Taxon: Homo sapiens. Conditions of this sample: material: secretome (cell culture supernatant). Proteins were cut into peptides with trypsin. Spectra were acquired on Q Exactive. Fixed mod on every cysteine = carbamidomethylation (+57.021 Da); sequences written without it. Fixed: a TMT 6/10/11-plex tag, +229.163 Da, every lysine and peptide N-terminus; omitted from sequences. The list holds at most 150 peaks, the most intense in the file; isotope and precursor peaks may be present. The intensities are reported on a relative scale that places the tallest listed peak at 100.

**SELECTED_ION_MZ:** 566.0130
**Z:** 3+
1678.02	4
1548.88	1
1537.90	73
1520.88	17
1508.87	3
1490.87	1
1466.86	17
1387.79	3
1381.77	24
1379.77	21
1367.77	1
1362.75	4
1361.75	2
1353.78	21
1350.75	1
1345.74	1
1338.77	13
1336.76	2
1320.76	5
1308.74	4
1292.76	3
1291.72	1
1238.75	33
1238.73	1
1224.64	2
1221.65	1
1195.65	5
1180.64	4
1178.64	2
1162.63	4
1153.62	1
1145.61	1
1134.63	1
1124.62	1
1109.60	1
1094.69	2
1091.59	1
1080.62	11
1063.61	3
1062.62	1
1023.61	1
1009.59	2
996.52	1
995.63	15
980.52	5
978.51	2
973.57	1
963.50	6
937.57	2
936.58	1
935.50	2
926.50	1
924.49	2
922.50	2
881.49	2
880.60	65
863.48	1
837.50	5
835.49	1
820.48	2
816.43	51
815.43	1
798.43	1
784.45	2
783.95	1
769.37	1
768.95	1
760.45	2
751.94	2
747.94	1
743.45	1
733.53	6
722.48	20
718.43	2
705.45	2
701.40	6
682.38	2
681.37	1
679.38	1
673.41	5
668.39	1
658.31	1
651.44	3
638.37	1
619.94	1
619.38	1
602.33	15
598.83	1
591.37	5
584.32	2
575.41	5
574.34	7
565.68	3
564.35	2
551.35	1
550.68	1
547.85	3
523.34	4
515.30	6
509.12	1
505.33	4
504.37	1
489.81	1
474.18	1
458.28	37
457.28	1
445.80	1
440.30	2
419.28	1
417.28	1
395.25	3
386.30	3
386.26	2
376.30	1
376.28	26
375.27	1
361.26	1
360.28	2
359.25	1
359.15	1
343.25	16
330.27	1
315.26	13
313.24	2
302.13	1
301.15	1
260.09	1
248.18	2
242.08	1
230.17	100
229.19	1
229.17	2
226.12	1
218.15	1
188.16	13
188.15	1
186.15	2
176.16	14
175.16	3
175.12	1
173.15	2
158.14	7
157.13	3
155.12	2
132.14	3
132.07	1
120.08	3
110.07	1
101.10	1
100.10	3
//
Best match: LDGSVDFKK, probability 99%
Modified residues: only the fixed ones
Chemical formula: C69[13C]12H133N14[15N]3O21
Monoisotopic mass: 1695.0176 Da
Intensity explained: 53%
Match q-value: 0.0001
Observed mass: 1695.017 Da
Order taken from the database: none
Identified fragments: 120.08 -> Imm-F, 230.17 -> cleaved tag, 242.08 -> internal DGS-H2O, 260.09 -> internal DGS, 302.13 -> internal SVD, 315.26 -> a1, 343.25 -> b1, 359.15 -> internal DGSV, 359.25 -> y1-NH3, 376.28 -> y1, 458.28 -> b2, 489.81 -> y4-NH3++, 505.33 -> internal FK, 515.30 -> b3, 547.85 -> y5++, 574.34 -> a4, 584.32 -> b4-H2O, 591.37 -> y6++, 602.33 -> b4, 668.39 -> y8-H2O++, 673.41 -> a5, 701.40 -> b5, 733.53 -> y2, 798.43 -> b6-H2O, 816.43 -> b6, 880.60 -> y3, 935.50 -> a7, 963.50 -> b7, 995.63 -> y4, 1094.69 -> y5, 1238.75 -> y7, 1292.76 -> a8, 1320.76 -> b8, 1336.76 -> y8-NH3, 1353.78 -> y8